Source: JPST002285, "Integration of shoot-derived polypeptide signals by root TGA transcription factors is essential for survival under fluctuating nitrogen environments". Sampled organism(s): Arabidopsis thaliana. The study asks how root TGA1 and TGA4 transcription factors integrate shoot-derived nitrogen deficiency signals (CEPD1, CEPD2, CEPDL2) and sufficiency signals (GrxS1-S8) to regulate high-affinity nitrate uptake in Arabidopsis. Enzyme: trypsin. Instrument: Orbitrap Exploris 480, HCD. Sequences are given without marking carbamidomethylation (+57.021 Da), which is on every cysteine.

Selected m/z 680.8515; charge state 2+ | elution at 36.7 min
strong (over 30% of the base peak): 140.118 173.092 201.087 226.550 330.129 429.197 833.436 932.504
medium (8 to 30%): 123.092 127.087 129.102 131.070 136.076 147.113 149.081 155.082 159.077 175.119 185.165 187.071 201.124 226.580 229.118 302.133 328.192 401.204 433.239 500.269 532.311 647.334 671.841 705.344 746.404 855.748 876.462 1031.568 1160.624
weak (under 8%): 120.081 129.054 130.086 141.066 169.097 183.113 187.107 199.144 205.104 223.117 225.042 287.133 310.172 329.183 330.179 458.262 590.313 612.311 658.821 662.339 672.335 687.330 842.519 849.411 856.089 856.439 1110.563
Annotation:
b(2)+: 201.087
b(3)+: 330.129
y(8)+: 833.436
y(9)+: 932.504
a(2)+: 173.092
b(4)+: 429.197
y(6)+: 647.334
y(1)-H2O+: 129.102
y(4)+: 433.239
a(4)+: 401.204
y(10)+: 1031.568
y(7)+: 746.404
y(5)+: 532.311
y(11)+: 1160.624
internal-EV: 229.118
y(2)-NH3+: 201.124
a(3)+: 302.133
y(1)+: 147.113
p-H2O++: 671.841
y(3)-NH3+: 329.183
internal-VS-H2O: 169.097
internal-VV: 199.144
p-NH3++: 672.335
internal-VS: 187.107
y(1)-NH3+: 130.086
internal-SQA: 287.133
Peptide: AEEVVSVDVSQAK
Estimated probability: 99%
Other candidates: none close
Modifications: none
Elemental formula: C57H97N15O23
Calculated mass: 1359.6882 Da
Precursor error: +0.2 ppm
Intensity explained: 63%
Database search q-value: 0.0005
Measured neutral mass: 1359.688 Da
Order not fixed by the main ion series: A1-E2, S10-A12